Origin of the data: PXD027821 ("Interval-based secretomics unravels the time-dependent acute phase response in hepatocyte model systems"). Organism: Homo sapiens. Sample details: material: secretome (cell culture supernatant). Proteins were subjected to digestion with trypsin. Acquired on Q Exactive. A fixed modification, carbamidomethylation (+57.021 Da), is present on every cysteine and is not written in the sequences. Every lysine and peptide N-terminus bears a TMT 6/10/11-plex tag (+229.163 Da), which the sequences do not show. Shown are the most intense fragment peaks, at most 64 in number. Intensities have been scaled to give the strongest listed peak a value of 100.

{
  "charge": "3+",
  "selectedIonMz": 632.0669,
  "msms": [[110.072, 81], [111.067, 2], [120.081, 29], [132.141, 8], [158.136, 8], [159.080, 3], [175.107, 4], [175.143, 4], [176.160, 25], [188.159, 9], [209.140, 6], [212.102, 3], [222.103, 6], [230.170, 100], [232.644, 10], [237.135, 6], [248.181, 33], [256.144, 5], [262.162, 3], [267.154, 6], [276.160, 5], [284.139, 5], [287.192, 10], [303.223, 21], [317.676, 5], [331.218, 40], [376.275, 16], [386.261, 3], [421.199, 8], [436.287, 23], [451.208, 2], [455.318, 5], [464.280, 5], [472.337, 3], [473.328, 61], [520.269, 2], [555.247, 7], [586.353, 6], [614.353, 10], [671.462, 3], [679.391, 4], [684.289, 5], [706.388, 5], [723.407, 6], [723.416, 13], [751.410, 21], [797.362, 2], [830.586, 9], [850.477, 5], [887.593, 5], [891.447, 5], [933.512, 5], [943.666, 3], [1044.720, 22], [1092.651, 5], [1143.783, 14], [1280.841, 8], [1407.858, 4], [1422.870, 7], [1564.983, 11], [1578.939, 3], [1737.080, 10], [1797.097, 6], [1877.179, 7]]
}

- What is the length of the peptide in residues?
  Number of residues: 10.

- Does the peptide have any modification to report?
  Negative.

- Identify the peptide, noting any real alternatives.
  TPWHVTIKPK [confident]

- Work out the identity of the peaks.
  [(230.17, "whole tag"), (110.07, "imm(H)"), (473.33, "y2"), (331.22, "b1"), (1044.72, "y5"), (303.22, "a1"), (751.41, "b4"), (376.28, "y1"), (1143.78, "y6"), (723.42, "a4"), (614.35, "b3"), (830.59, "y3"), (421.20, "internal-PWH"), (1280.84, "y7"), (209.14, "internal-HV-28"), (237.14, "internal-HV"), (586.35, "a3"), (455.32, "y2-18"), (933.51, "b6-18"), (850.48, "b5"), (256.14, "internal-PW-28"), (284.14, "internal-PW"), (472.34, "y4^2"), (671.46, "internal-VTIK"), (943.67, "y4"), (520.27, "internal-PWHV")]

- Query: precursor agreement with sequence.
  The mass error is -1.1 ppm, as the calculated m/z is 632.0676.

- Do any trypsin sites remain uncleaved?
  Zero missed sites.

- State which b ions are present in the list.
  b1, b3, b4 and b5.

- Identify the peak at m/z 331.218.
  The signal at m/z 331.218 corresponds to b1, namely the first residue (T), charge 1+.